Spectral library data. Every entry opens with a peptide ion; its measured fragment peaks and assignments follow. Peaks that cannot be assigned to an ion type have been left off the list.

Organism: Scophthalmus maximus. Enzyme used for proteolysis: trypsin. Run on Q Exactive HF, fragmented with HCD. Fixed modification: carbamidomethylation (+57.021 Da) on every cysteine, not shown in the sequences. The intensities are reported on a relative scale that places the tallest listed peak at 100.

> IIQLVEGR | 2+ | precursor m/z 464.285
1) 814.476 ... 13% = y7
2) 701.394 ... 100% = y6
3) 684.368 ... 20% = y6-NH3
4) 683.383 ... 11% = y6-H2O
5) 573.336 ... 42% = y5
6) 460.252 ... 27% = y4
7) 455.773 ... 5% = precursor-NH3^2+
8) 407.742 ... 3% = y7^2+
9) 361.183 ... 11% = y3
10) 355.234 ... 11% = b3
11) 342.195 ... 24% = y6-H2O^2+
12) 341.221 ... 2% = QLV internal
13) 242.151 ... 9% = IQ internal
14) 232.140 ... 16% = y2
15) 230.629 ... 2% = y4^2+
16) 229.119 ... 2% = VE internal
17) 227.176 ... 12% = b2
18) 214.156 ... 3% = IQ-CO internal
19) 213.160 ... 2% = LV internal
20) 201.124 ... 3% = VE-CO internal
21) 199.181 ... 66% = a2
22) 175.118 ... 7% = y1
How sure: confident, 99%

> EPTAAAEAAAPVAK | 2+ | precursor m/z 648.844
1) 1070.585 ... 18% = y12
2) 969.538 ... 22% = y11
3) 898.500 ... 59% = y10
4) 827.461 ... 100% = y9
5) 756.424 ... 60% = y8
6) 738.405 ... 6% = y8-H2O
7) 723.337 ... 7% = b8-H2O
8) 652.293 ... 9% = b7-H2O
9) 627.384 ... 44% = y7
10) 556.348 ... 25% = y6
11) 541.260 ... 7% = b6
12) 523.251 ... 20% = b6-H2O
13) 485.311 ... 23% = y5
14) 470.222 ... 5% = b5
15) 452.213 ... 56% = b5-H2O
16) 414.271 ... 76% = y4
17) 399.186 ... 6% = b4
18) 381.177 ... 83% = b4-H2O
19) 343.160 ... 7% = AAAE internal
20) 310.140 ... 42% = b3-H2O
21) 268.165 ... 5% = APV internal
22) 244.130 ... 6% = TAA internal
23) 227.102 ... 6% = b2
24) 218.150 ... 18% = y2
25) 209.091 ... 11% = b2-H2O
26) 200.138 ... 5% = y2-H2O
27) 199.109 ... 13% = a2
28) 173.092 ... 12% = TA internal
29) 147.113 ... 15% = y1
30) 145.097 ... 8% = TA-CO internal
31) 130.087 ... 5% = y1-NH3
32) 129.102 ... 64% = y1-H2O
How sure: confident, 99%

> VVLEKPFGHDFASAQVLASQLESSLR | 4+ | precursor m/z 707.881
1) 1103.604 ... 12% = y10
2) 990.522 ... 47% = y9
3) 972.515 ... 7% = y9-H2O
4) 955.507 ... 6% = b18^2+
5) 919.484 ... 48% = y8
6) 902.465 ... 5% = y8-NH3
7) 901.469 ... 3% = y8-H2O
8) 863.453 ... 64% = b16^2+
9) 854.935 ... 5% = b16-NH3^2+
10) 854.446 ... 3% = b16-H2O^2+
11) 832.451 ... 20% = y7
12) 813.917 ... 100% = b15^2+
13) 804.916 ... 5% = b15-H2O^2+
14) 749.888 ... 19% = b14^2+
15) 741.384 ... 10% = b14-H2O^2+ M+1
16) 740.880 ... 10% = b14-H2O^2+
17) 714.372 ... 8% = b13^2+
18) 704.393 ... 51% = y6
19) 670.852 ... 8% = b12^2+
20) 635.339 ... 3% = b11^2+
21) 591.309 ... 53% = y5
22) 576.307 ... 6% = b16^3+ M+1
23) 575.973 ... 4% = b16^3+
24) 573.305 ... 4% = y5-H2O
25) 569.369 ... 3% = b5
26) 542.947 ... 7% = b15^3+
27) 462.266 ... 25% = y4
28) 460.245 ... 3% = y8^2+
29) 441.270 ... 6% = b4
30) 407.725 ... 4% = y7-H2O^2+
31) 375.236 ... 7% = y3
32) 312.229 ... 3% = b3
33) 288.203 ... 3% = y2
34) 287.136 ... 5% = SAQ internal
35) 243.135 ... 3% = LE internal
36) 216.098 ... 10% = SQ internal
37) 199.144 ... 17% = b2
38) 185.129 ... 4% = LA internal
39) 175.119 ... 9% = y1
40) 171.149 ... 14% = a2
41) 159.076 ... 4% = AS internal
42) 120.081 ... 11% = imm(F)
How sure: confident, 99%